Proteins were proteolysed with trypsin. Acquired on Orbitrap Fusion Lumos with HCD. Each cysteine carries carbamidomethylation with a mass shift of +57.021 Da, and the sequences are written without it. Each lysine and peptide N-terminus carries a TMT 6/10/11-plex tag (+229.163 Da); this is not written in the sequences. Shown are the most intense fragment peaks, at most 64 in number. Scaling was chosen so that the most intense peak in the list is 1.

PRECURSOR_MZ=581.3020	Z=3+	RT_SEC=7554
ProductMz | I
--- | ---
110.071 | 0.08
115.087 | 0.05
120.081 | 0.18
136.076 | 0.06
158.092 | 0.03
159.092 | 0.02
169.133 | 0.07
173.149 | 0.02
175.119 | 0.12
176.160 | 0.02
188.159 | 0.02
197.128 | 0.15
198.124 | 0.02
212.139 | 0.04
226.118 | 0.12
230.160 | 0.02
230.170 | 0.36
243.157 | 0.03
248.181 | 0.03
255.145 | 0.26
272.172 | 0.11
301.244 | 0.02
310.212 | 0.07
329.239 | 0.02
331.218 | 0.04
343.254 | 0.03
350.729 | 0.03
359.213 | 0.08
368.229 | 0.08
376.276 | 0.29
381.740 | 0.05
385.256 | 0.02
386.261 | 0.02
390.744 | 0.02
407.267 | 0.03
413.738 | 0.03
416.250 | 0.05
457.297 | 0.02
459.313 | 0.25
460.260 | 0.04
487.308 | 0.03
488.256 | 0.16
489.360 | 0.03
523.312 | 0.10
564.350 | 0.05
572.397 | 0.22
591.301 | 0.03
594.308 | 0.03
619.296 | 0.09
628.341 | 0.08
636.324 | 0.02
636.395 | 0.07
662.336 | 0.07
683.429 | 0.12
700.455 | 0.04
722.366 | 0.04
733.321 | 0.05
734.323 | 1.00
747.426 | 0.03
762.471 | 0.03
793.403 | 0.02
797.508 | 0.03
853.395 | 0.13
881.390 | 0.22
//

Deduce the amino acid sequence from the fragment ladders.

The neutral mass calculated from the precursor m/z 581.3020 and charge 3+ is 1740.884 Da.

y series | from C-terminus | start H2O + H+ (19.018):
y1 376.276: +357.258 = K(+229.16)
y2 523.312: +147.036 = M(+15.99)
y3 636.395: +113.083 = L/I
Gap between the last y ion and the whole peptide (MH+): 1105.50 = a stretch that the mass alone does not identify

Here is the b series, read from the N-terminus and starting from a proton (1.007):
b1 359.213: +358.206 = E with the terminal +229.16
b2 488.256: +129.043 = E
b3 619.296: +131.040 = M
b4 734.323: +115.027 = D
b5 881.390: +147.067 = F

From b 881.390, y 636.395 and the neutral mass: 225.11 = a gap that could be P + Q

Together the steps give EEMDF[225.11]LM(+15.99)K, with each open stretch written as its mass. I and L are not distinguished.

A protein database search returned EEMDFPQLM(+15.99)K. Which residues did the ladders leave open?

PQ accounts for the 225.11 gap (calc. 225.111).
The whole peptide comes to 1740.883 Da, against 1740.884 measured.

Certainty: 0.99
Fragment ions:
F immonium	120.081
internal PQ-CO	198.124
internal PQ	226.118
cleaved tag	230.170
a1	331.218
b1	359.213
y1	376.276
y2-CH4SO	459.313
a2	460.260
b2	488.256
y2	523.312
y3-CH4SO	572.397
a3	591.301
b3	619.296
y3	636.395
y4-CH4SO	700.455
b4	734.323
y4-NH3	747.426
y5-CH4SO	797.508
a5	853.395
b5	881.390